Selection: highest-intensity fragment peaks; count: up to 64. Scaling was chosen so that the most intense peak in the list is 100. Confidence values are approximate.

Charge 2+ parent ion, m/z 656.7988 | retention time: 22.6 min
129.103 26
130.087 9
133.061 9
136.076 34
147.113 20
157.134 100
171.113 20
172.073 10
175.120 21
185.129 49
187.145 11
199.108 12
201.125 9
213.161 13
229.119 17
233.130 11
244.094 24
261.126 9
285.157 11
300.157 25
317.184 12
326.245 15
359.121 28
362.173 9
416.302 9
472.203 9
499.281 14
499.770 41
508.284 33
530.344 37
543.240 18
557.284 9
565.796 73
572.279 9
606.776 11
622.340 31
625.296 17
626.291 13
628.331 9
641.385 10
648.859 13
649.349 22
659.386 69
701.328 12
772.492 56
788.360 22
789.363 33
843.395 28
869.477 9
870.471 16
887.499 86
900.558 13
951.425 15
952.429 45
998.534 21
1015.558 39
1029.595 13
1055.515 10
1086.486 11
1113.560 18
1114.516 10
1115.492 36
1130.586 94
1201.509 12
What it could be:
- TPYYYSAYER: 90%
Precursor mass error: +4.5 ppm
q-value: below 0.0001
Organism: Methanococcus maripaludis
Order not shown by the fragments: T1-P2, S6-E9
Fragment assignments: 175.120: y1, 625.296: y5, 788.360: y6, 951.425: y7, 199.108: b2, 362.173: b3, 171.113: a2, 136.076: immonium Y

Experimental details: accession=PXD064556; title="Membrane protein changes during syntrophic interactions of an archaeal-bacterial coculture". Species in the dataset: Nitratidesulfovibrio vulgaris str. Hildenborough and Methanococcus maripaludis S2. The enzyme used for digestion was trypsin. MS2 spectra: HCD, acquired on Orbitrap Exploris 480.